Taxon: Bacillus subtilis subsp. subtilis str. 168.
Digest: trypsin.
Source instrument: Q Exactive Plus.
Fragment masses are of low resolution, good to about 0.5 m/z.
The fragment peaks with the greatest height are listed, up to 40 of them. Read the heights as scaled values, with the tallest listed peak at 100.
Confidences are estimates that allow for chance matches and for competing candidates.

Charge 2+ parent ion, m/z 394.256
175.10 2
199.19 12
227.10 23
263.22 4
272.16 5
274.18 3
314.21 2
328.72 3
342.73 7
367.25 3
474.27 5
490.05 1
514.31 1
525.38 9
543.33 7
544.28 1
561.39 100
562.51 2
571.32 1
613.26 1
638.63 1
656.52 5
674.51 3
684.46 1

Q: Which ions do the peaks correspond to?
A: 175.10 y1; 199.19 a2; 227.10 b2; 272.16 y5-18^2; 274.18 y2; 314.21 b3; 328.72 y6-18^2; 474.27 y4; 514.31 b5; 543.33 y5-18; 561.39 y5; 562.51 y5 isotope; 656.52 y6-18; 674.51 y6

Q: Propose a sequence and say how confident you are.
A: ILSTVVR [very high]

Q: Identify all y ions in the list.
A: y1, y2, y4, y5 and y6.

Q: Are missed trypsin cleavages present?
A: Missed sites: 0.